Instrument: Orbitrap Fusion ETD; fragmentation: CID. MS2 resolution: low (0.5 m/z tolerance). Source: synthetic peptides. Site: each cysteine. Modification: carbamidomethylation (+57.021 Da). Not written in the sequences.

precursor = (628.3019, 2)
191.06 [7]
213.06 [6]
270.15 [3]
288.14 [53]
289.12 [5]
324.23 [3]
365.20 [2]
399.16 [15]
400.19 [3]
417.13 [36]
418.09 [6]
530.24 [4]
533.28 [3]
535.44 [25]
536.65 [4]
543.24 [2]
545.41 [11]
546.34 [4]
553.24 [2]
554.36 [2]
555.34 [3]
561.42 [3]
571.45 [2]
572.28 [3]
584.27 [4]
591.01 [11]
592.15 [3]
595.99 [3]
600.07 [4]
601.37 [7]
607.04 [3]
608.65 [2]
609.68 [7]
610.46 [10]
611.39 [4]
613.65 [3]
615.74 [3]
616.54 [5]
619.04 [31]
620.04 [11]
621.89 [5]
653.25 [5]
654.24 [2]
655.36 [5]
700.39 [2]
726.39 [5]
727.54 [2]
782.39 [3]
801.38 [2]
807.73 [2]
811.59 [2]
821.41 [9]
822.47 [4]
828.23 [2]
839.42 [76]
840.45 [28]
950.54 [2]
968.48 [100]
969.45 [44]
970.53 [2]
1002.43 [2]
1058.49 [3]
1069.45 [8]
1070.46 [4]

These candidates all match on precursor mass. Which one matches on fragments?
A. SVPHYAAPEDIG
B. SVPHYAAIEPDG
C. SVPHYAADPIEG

Answer: B
Matching b and y ions: 8 for A, 14 for B and 8 for C.

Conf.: 0.99
Matched peaks: 968.48 is b9, 839.42 is b8, 288.14 is y3, 969.45 is b9 iso1, 417.13 is y4, 619.04 is p-H2O(2+), 840.45 is b8 iso1, 535.44 is y10(2+), 399.16 is y4-H2O, 591.01 is b11(2+), 821.41 is b8-H2O, 1069.45 is y10, 601.37 is y6, 191.06 is y2, 418.09 is y4 iso1, 726.39 is b7, 655.36 is b6, 1070.46 is y10 iso1, 530.24 is y5, 822.47 is b8-H2O iso1, 584.27 is b5, 270.15 is y3-H2O, 400.19 is y4-H2O iso1, 727.54 is b7 iso1, 950.54 is b9-H2O